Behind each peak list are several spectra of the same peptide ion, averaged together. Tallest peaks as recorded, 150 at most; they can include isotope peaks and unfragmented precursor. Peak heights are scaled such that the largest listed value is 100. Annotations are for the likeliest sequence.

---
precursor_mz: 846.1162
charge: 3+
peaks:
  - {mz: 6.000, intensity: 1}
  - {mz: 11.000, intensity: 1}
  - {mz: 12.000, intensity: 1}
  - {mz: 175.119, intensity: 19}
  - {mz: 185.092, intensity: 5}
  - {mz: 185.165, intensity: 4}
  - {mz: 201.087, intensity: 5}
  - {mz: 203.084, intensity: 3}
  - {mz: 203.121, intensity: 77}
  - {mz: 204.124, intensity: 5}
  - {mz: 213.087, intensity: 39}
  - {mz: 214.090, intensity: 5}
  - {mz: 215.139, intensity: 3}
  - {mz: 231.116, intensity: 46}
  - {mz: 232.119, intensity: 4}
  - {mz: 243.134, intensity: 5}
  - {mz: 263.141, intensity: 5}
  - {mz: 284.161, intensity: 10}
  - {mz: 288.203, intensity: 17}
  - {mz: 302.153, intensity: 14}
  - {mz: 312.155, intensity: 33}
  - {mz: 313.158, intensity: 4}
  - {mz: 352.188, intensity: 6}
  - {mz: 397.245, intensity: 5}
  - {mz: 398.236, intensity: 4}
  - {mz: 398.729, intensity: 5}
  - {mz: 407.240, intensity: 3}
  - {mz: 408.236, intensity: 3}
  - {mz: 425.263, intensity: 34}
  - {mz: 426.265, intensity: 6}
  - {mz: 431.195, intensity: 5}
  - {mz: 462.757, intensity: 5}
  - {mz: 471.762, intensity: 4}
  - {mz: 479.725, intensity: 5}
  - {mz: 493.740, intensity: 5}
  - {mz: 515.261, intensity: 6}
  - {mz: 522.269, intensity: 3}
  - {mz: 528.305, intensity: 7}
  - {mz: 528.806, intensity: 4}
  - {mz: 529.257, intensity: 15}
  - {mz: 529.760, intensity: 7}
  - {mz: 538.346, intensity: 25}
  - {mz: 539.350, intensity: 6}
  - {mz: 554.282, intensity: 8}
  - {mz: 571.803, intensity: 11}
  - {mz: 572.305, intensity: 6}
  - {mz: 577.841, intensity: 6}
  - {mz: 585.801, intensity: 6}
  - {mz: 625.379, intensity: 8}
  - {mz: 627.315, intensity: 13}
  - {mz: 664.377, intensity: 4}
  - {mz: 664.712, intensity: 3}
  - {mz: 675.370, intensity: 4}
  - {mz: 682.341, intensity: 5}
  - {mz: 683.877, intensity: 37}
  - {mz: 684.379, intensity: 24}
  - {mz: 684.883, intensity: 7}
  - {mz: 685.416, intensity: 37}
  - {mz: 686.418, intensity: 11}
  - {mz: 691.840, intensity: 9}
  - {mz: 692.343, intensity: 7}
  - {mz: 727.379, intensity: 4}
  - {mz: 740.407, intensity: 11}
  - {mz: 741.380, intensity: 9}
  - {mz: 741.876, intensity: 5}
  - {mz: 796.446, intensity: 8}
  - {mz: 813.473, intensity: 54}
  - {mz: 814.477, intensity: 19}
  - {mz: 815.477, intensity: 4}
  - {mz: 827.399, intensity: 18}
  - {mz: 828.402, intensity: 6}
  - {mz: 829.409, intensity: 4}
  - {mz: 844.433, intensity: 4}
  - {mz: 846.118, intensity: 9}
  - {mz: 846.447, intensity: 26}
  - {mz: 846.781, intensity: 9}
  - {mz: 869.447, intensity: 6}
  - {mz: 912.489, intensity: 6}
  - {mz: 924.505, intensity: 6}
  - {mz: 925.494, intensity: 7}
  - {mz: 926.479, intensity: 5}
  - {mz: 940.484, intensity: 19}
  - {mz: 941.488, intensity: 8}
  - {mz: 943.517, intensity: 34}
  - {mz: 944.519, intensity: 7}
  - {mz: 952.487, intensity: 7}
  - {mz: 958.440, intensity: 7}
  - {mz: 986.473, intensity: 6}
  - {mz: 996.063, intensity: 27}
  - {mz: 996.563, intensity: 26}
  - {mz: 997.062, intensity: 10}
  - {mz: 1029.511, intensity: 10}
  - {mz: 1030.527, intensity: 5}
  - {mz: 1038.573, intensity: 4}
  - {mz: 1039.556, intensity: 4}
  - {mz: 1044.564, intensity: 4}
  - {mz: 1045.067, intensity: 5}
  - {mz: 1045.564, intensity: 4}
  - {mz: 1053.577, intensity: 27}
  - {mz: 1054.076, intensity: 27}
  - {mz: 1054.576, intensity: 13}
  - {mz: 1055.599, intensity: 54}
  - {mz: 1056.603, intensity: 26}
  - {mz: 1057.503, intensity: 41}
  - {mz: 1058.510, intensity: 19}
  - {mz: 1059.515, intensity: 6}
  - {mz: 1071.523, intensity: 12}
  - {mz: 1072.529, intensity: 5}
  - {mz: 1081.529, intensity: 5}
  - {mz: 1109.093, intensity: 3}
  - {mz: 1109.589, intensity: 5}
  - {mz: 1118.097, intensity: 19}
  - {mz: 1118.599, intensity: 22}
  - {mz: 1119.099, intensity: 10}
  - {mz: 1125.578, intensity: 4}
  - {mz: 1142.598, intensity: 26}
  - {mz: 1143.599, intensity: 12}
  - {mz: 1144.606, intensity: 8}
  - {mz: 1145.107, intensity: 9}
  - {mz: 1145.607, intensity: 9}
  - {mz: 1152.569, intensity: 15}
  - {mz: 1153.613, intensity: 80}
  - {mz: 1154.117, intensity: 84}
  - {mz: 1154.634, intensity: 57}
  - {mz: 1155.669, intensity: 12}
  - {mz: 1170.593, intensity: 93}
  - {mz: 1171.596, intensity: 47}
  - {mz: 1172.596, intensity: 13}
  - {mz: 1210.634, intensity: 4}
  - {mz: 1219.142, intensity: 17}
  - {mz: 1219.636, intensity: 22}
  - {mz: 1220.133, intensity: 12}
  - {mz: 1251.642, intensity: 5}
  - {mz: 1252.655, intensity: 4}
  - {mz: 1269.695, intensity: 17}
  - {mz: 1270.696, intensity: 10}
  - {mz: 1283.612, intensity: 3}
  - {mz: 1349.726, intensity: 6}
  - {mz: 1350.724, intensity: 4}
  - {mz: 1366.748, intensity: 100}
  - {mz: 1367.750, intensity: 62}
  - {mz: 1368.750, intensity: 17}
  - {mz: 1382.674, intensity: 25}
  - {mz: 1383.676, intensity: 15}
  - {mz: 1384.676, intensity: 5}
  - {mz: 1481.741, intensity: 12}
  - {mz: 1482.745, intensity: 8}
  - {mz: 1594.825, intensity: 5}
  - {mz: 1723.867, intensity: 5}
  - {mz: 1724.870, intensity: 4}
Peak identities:
175.119 → y(1) +R
288.203 → y(2) +L
425.263 → y(3) +H
538.346 → y(4) +I
685.416 → y(5) +F
813.473 → y(6) +Q
407.240 → y(6)²⁺
471.762 → y(7)²⁺ +E
1055.599 → y(8) +L
528.305 → y(8)²⁺
577.841 → y(9)²⁺ +V
1269.695 → y(10) +D
1366.748 → y(11) +P
683.877 → y(11)²⁺
996.063 → y(17)²⁺
1053.577 → y(18)²⁺ +N(deam)
1118.097 → y(19)²⁺ +E
1153.613 → y(20)²⁺ +A
1219.142 → y(21)²⁺ +M
231.116 → b(2) +VM
302.153 → b(3) +A
431.195 → b(4) +E
986.473 → b(9)
493.740 → b(9)²⁺
1057.503 → b(10) +A
529.257 → b(10)²⁺
1170.593 → b(11) +L
585.801 → b(11)²⁺
1382.674 → b(13) +PD
691.840 → b(13)²⁺
1481.741 → b(14) +V
741.380 → b(14)²⁺
1594.825 → b(15) +L
1723.867 → b(16) +E
408.236 → y(3)-NH3
796.446 → y(6)-NH3
398.729 → y(6)-NH3²⁺
924.505 → y(7)-H2O
925.494 → y(7)-NH3
462.757 → y(7)-H2O²⁺
1038.573 → y(8)-NH3
1349.726 → y(11)-NH3
675.370 → y(11)-NH3²⁺
1044.564 → y(18)-H2O²⁺
1045.067 → y(18)-NH3²⁺
1109.093 → y(19)-H2O²⁺
1109.589 → y(19)-NH3²⁺
1210.634 → y(21)-NH3²⁺
203.121 → a(2)
1029.511 → a(10)
1142.598 → a(11)
846.118 → precursor³⁺
185.092 → int. PD-CO
201.087 → int. AE
203.084 → int. MA
213.087 → int. PD
215.139 → int. LE-CO
243.134 → int. LE
312.155 → int. PDV
554.282 → int. PDVLE
682.341 → int. PDVLEQ
204.124 → a(2) isotope
214.090 → int. PD isotope
232.119 → b(2) isotope
313.158 → int. PDV isotope
426.265 → y(3) isotope
528.806 → y(8)²⁺ isotope
529.760 → b(10)²⁺ isotope
539.350 → y(4) isotope
684.379 → y(11)²⁺ isotope
684.883 → y(11)²⁺ 2nd isotope
686.418 → y(5) isotope
692.343 → b(13)²⁺ isotope
741.876 → b(14)²⁺ isotope
814.477 → y(6) isotope
815.477 → y(6) 2nd isotope
846.447 → precursor³⁺ isotope
846.781 → precursor³⁺ 2nd isotope
996.563 → y(17)²⁺ isotope
997.062 → y(17)²⁺ 2nd isotope
1030.527 → a(10) isotope
1045.564 → y(18)-NH3²⁺ isotope
1054.076 → y(18)²⁺ isotope
1054.576 → y(18)²⁺ 2nd isotope
1056.603 → y(8) isotope
1058.510 → b(10) isotope
1059.515 → b(10) 2nd isotope
1118.599 → y(19)²⁺ isotope
1119.099 → y(19)²⁺ 2nd isotope
1143.599 → a(11) isotope
1144.606 → a(11) 2nd isotope
1145.607 → a(11) 3rd isotope
1154.117 → y(20)²⁺ isotope
1154.634 → y(20)²⁺ 2nd isotope
1171.596 → b(11) isotope
1172.596 → b(11) 2nd isotope
1219.636 → y(21)²⁺ isotope
1220.133 → y(21)²⁺ 2nd isotope
1270.696 → y(10) isotope
1350.724 → y(11)-NH3 isotope
1367.750 → y(11) isotope
1368.750 → y(11) 2nd isotope
1383.676 → b(13) isotope
1384.676 → b(13) 2nd isotope
1482.745 → b(14) isotope
1724.870 → b(16) isotope
Peptide call: VMAEN(deam)GRLNALPDVLEQFIHLR, probability 98%
Formula: C112H182N32O33S | Calculated mass: 2535.3268 Da | Explained intensity: 86% | Source protein: ATP synthase subunit delta (atpH, P0ABA4) | Protein positions: 79-100 | Taxon: Escherichia coli | Stretches of unproven order: G6-N9

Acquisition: The specimen is from Escherichia coli. Fragmentation was done with HCD.